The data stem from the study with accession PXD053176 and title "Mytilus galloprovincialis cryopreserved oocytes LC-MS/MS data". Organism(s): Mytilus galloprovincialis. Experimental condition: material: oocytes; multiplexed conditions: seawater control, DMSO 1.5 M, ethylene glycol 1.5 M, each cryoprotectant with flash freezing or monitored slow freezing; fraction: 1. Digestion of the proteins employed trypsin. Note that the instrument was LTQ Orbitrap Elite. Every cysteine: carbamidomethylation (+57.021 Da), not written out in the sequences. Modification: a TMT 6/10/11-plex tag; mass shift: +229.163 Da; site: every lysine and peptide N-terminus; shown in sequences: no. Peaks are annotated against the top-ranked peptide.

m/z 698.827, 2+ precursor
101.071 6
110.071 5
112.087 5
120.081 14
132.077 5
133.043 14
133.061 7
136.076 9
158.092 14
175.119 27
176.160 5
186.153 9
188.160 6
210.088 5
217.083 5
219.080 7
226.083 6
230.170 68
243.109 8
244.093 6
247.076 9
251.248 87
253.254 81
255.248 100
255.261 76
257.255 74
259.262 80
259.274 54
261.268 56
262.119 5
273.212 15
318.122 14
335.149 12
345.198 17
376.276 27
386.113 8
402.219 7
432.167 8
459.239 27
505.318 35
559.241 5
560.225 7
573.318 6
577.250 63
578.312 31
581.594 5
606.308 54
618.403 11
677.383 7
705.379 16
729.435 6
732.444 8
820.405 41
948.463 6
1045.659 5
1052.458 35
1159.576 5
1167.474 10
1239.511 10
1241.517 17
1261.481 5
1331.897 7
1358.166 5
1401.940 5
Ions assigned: 175.119 = y1, 335.149 = y2, 577.250 = y4, 1052.458 = y9, 345.198 = b1, 402.219 = b2, 459.239 = b3, 606.308 = b4, 705.379 = b5, 820.405 = b6, 948.463 = b7, 158.092 = y1-NH3, 318.122 = y2-NH3, 432.167 = y3-NH3, 559.241 = y4-H2O, 560.225 = y4-NH3, 578.312 = a4, 677.383 = a5, 262.119 = GGF internal, 101.071 = Imm-Q, 112.087 = Imm-R-NH3, 120.081 = Imm-F, 133.043 = Imm-C(cam), 230.170 = intact tag
Top candidate: DGGFVDQNCR [99%]
Modified residues: only the fixed ones; Molecular formula: C54[13C]4H90N17[15N]O20S; Calculated monoisotopic mass: 1395.6404 Da; Bonds covered: 9 of 9; Protein: Metalloendopeptidase (MGAL_10B042933, A0A8B6GRQ7); Residues: 328-337; Observed mass: 1395.639 Da; Stretches of unproven order: none